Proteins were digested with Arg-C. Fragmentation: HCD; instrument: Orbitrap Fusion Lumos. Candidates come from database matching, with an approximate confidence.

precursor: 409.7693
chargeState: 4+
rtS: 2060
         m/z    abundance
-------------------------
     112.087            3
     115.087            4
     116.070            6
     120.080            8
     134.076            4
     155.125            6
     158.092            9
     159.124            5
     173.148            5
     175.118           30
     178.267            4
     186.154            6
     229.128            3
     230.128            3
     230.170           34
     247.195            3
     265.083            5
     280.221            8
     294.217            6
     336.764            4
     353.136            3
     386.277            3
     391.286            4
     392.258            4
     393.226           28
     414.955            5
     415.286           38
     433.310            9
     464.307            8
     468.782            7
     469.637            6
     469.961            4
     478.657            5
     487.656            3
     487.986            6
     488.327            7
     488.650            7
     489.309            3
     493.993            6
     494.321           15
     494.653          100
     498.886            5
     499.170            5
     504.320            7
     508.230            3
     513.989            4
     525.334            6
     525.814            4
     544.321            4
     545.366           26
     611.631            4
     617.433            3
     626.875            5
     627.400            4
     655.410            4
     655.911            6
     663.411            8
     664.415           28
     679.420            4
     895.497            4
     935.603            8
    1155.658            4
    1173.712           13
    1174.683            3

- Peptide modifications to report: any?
  Yes, as follows: a TMT 6/10/11-plex tag on the N-terminus, a TMT 6/10/11-plex tag on K1 and a TMT 6/10/11-plex tag on K4.

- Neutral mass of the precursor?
  1635.048 Da. Working: subtract the proton mass 1.00728 from the m/z, then multiply by 4.

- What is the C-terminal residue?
  Arginine, symbol R.

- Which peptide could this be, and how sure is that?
  1. [TMT6plex]-K[TMT6plex]LAK[TMT6plex]DFAR 98%

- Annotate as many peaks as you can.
    415.286 b5^3+
  230.170 tag ion
  175.118 y1
  393.226 y3
  158.092 y1-NH3
  464.307 b6^3+
  120.080 imm(F)
  468.782 y6^2+
  487.986 b7^3+
  294.217 b1^2+
  112.087 imm(R-NH3)
  386.277 b3^2+
  229.128 y2-NH3